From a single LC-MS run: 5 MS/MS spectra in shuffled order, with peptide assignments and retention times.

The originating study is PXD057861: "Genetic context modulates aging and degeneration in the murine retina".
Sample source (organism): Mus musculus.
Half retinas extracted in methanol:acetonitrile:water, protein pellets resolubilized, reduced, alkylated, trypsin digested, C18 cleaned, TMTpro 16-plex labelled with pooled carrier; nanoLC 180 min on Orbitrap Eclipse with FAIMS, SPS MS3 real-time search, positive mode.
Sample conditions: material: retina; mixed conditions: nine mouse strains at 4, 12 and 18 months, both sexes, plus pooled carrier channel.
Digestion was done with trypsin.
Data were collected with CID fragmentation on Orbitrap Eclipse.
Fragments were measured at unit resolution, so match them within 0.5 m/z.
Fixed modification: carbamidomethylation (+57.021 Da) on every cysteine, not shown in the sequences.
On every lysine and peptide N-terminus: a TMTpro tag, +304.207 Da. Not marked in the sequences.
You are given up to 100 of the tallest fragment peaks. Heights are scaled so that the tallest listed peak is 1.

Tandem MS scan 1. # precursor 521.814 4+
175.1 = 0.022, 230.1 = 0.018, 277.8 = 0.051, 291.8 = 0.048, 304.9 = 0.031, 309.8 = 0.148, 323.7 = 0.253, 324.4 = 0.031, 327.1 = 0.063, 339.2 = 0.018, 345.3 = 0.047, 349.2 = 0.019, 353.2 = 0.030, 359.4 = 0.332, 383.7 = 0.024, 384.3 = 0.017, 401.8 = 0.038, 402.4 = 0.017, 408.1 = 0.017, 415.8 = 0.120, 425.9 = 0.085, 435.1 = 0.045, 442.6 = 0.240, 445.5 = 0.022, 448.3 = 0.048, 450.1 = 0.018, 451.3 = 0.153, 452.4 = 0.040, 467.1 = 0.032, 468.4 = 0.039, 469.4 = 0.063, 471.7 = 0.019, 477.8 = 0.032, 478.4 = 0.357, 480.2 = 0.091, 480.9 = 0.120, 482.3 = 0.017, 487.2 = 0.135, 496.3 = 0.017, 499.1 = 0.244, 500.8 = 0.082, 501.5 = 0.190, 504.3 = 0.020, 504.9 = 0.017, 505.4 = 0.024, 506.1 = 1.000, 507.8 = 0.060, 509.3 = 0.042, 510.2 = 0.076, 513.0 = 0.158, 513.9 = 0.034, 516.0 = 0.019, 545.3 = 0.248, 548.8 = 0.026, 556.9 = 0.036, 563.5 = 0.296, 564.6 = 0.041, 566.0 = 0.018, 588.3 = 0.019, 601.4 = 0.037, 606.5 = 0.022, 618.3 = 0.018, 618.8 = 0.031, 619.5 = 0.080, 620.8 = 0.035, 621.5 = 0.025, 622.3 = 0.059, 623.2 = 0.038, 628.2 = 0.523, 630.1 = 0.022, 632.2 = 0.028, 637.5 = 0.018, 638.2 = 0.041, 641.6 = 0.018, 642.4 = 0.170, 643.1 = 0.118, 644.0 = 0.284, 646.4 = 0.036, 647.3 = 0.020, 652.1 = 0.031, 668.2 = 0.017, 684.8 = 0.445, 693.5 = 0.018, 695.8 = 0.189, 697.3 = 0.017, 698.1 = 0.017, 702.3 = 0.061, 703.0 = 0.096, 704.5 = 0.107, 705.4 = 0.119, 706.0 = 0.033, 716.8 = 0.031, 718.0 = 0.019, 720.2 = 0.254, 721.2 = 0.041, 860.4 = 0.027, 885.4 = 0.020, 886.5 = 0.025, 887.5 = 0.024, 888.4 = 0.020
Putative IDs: {"M(ox)GHALEEIKK": 0.99}
Peaks accounted for:
323.7: b3++
359.4: b4++
415.8: b5++
442.6: y2++
451.3: y1
480.2: b6++
499.1: y3++
509.3: b2
563.5: y4++
601.4: b8++
628.2: y5++
646.4: b3
647.3: b3 isotope
684.8: y6++
720.2: y7++
Recorded at 49.2 min

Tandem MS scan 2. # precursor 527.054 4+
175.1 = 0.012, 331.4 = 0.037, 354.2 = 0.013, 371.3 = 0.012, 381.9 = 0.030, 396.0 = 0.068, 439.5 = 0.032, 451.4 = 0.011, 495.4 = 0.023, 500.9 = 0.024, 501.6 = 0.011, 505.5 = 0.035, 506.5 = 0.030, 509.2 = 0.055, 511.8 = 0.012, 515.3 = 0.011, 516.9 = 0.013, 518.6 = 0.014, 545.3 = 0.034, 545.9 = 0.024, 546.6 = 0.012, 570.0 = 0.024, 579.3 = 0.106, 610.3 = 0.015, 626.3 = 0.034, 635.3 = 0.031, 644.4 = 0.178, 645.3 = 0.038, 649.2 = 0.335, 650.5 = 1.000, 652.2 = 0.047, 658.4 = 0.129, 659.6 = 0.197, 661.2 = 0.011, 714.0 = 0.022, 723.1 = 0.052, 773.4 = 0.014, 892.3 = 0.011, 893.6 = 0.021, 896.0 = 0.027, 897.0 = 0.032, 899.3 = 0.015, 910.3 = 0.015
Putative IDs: {"AEREPEASQKPVR": 0.99}
Peaks accounted for:
331.4: b3++
396.0: b4++
439.5: y9+++
505.5: b2
545.3: y7++
644.4: b3-NH3 or b12+++
658.4: y9++
714.0: y10-H2O++
723.1: y10++
Recorded at 29.4 min

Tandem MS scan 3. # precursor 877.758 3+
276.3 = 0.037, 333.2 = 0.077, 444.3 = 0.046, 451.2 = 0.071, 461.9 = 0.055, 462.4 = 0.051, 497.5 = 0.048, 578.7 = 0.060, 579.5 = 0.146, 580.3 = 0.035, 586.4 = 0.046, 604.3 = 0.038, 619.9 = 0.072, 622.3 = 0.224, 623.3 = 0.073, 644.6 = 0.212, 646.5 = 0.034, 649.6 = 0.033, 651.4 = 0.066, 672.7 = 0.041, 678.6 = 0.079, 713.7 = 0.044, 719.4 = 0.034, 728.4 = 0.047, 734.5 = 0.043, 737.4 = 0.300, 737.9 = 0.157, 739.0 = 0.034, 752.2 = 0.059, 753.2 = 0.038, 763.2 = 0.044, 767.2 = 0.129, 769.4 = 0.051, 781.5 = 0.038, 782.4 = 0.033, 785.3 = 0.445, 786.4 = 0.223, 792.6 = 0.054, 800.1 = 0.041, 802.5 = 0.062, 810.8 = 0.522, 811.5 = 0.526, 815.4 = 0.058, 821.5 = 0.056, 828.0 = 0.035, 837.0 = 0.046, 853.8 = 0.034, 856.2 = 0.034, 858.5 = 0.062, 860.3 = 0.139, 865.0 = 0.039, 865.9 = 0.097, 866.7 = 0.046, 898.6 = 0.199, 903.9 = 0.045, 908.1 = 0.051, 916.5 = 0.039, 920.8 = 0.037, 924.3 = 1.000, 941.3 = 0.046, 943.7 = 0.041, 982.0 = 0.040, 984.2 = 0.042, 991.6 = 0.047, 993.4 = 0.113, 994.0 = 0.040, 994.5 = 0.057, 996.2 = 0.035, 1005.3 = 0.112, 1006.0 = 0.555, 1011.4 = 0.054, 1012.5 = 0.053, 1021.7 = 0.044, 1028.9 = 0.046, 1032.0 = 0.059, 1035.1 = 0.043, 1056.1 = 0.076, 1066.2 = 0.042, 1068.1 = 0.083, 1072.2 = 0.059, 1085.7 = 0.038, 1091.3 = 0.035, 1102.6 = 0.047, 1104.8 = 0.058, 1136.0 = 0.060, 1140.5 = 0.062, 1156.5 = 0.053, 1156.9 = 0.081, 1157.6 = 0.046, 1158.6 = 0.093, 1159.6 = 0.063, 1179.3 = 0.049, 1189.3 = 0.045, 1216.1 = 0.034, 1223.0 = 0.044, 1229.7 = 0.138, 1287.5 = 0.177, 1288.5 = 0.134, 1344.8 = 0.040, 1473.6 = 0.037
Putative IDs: {"LADYPEYMWFLLYCEGTR": 0.99}
Peaks accounted for:
276.3: y2
333.2: y3
586.4: b3-H2O
622.3: y5
623.3: y5 isotope
644.6: b8++
737.4: b9++
767.2: y6-H2O or b4
785.3: y6
786.4: y6 isotope
810.8: b10++
898.6: y7
924.3: b12++
993.4: b6 or y8-H2O
1006.0: b13++
1011.4: y8
1156.5: b7
1158.6: y9
1159.6: y9 isotope
1287.5: b8
1288.5: b8 isotope
1344.8: y10
1473.6: b9
Recorded at 151.4 min

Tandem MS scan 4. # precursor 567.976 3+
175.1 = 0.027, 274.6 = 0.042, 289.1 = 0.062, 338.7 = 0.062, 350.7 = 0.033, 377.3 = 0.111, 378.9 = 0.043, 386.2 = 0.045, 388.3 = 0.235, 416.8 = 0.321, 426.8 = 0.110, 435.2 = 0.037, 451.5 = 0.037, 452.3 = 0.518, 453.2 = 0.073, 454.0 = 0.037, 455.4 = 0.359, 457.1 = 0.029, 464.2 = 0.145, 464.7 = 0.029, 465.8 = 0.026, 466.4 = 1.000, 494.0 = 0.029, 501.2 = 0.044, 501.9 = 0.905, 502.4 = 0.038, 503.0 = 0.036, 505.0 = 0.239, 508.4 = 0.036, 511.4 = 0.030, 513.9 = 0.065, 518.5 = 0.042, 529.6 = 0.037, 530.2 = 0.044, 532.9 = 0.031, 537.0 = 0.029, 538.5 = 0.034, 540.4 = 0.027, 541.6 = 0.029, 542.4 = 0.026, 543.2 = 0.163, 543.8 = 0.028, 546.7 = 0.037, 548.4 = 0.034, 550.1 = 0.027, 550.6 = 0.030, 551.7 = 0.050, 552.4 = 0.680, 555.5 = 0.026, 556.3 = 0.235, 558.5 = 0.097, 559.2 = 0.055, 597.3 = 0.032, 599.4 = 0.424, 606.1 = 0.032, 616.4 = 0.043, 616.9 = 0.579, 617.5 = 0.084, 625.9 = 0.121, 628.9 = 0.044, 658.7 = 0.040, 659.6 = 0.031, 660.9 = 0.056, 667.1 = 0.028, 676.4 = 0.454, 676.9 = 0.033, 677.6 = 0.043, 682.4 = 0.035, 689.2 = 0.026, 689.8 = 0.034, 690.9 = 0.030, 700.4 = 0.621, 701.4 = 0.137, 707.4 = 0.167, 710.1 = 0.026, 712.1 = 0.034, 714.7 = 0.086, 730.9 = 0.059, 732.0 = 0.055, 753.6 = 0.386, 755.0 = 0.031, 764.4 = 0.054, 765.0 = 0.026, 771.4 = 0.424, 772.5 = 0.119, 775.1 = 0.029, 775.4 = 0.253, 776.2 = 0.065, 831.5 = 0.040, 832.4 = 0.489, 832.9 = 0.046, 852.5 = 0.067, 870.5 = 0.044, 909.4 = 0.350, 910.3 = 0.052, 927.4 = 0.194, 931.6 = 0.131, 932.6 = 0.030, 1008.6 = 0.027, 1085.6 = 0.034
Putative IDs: {"EEIVGVATFYNR": 0.99}
Peaks accounted for:
175.1: y1
289.1: y2
377.3: y6-H2O++
386.2: y6++
388.3: b4++
416.8: b5++
426.8: y7-H2O++
452.3: y3
453.2: y3 isotope
455.4: y8-H2O++
464.2: y8++
466.4: b6++
501.9: b7++
505.0: y9-H2O++
543.2: b8-H2O++
552.4: b8++
599.4: y4
616.9: b9-H2O++
625.9: b9++ or y11-H2O++
676.4: b3
700.4: y5
701.4: y5 isotope
707.4: b10++
771.4: y6
772.5: y6 isotope
775.4: b4
832.4: b5
870.5: y7
927.4: y8
931.6: b6
932.6: b6 isotope
1085.6: b8-H2O
Recorded at 89.5 min

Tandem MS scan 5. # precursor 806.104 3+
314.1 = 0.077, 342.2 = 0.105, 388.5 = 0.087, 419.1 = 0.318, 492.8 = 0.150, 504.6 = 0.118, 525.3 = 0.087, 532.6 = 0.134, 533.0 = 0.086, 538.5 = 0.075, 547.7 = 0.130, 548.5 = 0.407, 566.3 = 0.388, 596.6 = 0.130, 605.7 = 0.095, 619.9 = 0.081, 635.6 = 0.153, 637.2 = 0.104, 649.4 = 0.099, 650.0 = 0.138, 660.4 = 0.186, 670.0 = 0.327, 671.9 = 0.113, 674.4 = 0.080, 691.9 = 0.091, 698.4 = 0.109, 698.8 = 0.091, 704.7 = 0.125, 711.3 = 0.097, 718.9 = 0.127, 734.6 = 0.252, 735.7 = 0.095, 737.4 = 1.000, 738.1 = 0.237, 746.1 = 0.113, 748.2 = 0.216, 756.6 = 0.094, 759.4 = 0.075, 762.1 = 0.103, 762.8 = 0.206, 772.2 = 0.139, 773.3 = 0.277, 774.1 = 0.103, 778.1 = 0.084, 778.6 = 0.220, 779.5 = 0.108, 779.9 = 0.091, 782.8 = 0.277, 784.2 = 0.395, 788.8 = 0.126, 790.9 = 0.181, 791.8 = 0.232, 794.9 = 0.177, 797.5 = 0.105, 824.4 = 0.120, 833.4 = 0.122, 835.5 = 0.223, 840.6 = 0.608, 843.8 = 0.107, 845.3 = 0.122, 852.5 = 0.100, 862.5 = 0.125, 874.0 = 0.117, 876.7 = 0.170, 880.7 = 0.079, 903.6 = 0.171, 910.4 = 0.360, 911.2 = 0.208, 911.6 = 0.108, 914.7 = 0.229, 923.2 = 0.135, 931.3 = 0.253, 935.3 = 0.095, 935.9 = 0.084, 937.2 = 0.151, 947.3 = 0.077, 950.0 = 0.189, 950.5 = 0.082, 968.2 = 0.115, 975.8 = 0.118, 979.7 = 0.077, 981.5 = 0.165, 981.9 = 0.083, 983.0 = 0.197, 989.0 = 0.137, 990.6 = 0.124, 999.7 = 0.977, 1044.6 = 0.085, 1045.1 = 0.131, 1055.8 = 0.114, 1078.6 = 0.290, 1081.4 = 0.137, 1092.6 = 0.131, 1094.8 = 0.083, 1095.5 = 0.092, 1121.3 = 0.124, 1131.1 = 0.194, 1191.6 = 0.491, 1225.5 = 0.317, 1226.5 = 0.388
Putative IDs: {"LFGDPDEFPLAHLLQPFR": 0.99}
Peaks accounted for:
419.1: y3
547.7: y9++
660.4: y5
670.0: y11++
734.6: y12++
737.4: b4
773.3: y6
774.1: y6 isotope
791.8: y13++
840.6: y14++
910.4: y7
981.5: y8
999.7: b15++ or y17++
1078.6: b7
1191.6: y10
1225.5: b8
Recorded at 148.1 min